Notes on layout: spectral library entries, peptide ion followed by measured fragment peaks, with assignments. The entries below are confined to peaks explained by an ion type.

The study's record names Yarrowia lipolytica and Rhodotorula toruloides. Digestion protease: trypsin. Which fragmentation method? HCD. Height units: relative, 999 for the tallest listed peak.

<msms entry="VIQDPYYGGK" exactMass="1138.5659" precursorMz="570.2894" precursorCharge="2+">
<m_z>147.112 185.165 204.134 213.160 233.129 242.150 244.092 261.125 261.156 341.218 342.672 357.177 376.150 424.219 455.209 455.703 456.245 464.215 520.756 587.282 684.335 799.362 909.409 910.394 927.419 1040.503</m_z>
<ab>19 926 28 271 24 53 107 24 145 66 112 39 24 190 226 29 31 50 55 59 999 403 141 435 662 82</ab>
<ann>"y1" "a2" "y2" "b2" "int. PY-28" "int. IQ" "int. QD" "int. PY" "y3" "b3" "y6^2" "int. IQD" "int. DPY" "y4" "y8-18^2" "y8-17^2" "b4" "y8^2" "y9^2" "y5" "y6" "y7" "y8-18" "y8-17" "y8" "y9"</ann>
</msms>
ID confidence: secure

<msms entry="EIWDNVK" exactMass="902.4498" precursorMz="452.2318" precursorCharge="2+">
<m_z>129.101 130.085 147.112 159.091 215.138 225.122 230.076 243.133 246.180 302.113 322.655 329.144 331.168 343.197 360.223 387.710 411.202 416.156 457.239 458.224 475.250 515.224 643.321 644.304 661.330 774.412</m_z>
<ab>34 32 93 395 454 59 48 51 58 50 617 23 196 22 133 27 54 89 17 31 517 48 28 41 999 20</ab>
<ann>"y1-18" "y1-17" "y1" "Imm-W" "a2" "b2-18" "int. DN" "b2" "y2" "int. WD" "y5-17^2" "int. DNV" "y5^2" "y3-17" "y3" "y6^2" "b3-18" "int. WDN" "y4-18" "y4-17" "y4" "int. WDNV" "y5-18" "y5-17" "y5" "y6"</ann>
</msms>
ID confidence: secure

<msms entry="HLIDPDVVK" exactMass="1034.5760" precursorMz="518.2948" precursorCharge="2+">
<m_z>110.071 129.102 130.086 147.112 213.087 223.155 246.182 251.150 312.156 345.250 346.225 364.235 411.223 479.262 509.285 557.330 672.359 691.342 762.416 785.442 790.410 889.477 898.524</m_z>
<ab>582 143 127 323 55 554 214 859 102 153 107 111 60 574 45 999 125 345 57 768 392 157 414</ab>
<ann>"Imm-H" "y1-18" "y1-17" "y1" "int. DP" "a2" "y2" "b2" "int. PDV" "y3" "b3-18" "b3" "int. PDVV" "b4" "p-18^2" "y5" "y6" "b6" "a7" "y7" "b7" "b8" "y8"</ann>
</msms>
ID confidence: secure

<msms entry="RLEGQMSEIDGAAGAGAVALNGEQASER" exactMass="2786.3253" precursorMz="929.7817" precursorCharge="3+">
<m_z>175.118 462.231 608.780 635.301 644.303 679.819 699.825 708.333 715.349 743.850 763.363 763.849 772.358 776.351 799.368 807.879 890.393 892.934 924.108 931.431 1003.479 1044.527 1057.491 1074.515 1159.534 1173.579 1287.593 1301.640 1486.700 1614.751</m_z>
<ab>171 105 244 99 322 166 107 352 114 225 196 106 429 392 139 401 759 144 131 197 783 150 164 999 142 497 283 372 106 99</ab>
<ann>"y1" "y4" "b11^2" "b12-18^2" "b12^2" "b13^2" "b14-17^2" "b14^2" "b6" "b15^2" "b16-18^2" "b16-17^2" "b16^2" "y7" "b17-17^2" "b17^2" "y8" "b19^2" "p-17^3" "b8" "y9" "b9" "y10-17" "y10" "b10" "y11" "b12" "y13" "b15" "b17"</ann>
</msms>
ID confidence: secure

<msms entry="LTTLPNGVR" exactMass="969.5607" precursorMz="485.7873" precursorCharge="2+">
<m_z>175.118 185.091 187.143 197.127 203.102 215.138 271.655 298.175 316.186 328.198 331.208 369.716 445.251 476.782 525.278 542.304 655.388 738.423 756.436 839.471 857.483</m_z>
<ab>21 16 261 97 11 170 122 275 42 24 10 46 26 35 38 999 158 15 651 12 160</ab>
<ann>"y1" "int. TT-18" "a2" "b2-18" "int. TT" "b2" "y5^2" "b3-18" "b3" "y6^2" "y3" "y7-18^2" "y4" "p-18^2" "y5-17" "y5" "y6" "y7-18" "y7" "y8-18" "y8"</ann>
</msms>
ID confidence: secure

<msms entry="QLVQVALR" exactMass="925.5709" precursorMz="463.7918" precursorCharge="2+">
<m_z>175.118 214.154 224.138 225.122 228.133 242.149 271.175 288.202 293.687 323.207 324.191 334.707 341.217 343.220 359.239 451.265 452.249 454.786 458.307 550.334 551.317 569.340 586.366 621.373 668.408 685.434 798.518</m_z>
<ab>92 163 109 23 80 74 13 38 29 24 59 21 55 36 206 24 53 999 267 11 22 99 403 18 15 497 52</ab>
<ann>"y1" "a2" "b2-18" "b2-17" "int. VQ" "b2" "y2-17" "y2" "y5^2" "b3-18" "b3-17" "y6-17^2" "b3" "y6^2" "y3" "b4-18" "b4-17" "p-18^2" "y4" "b5-18" "b5-17" "y5-17" "y5" "b6-18" "y6-17" "y6" "y7"</ann>
</msms>
ID confidence: secure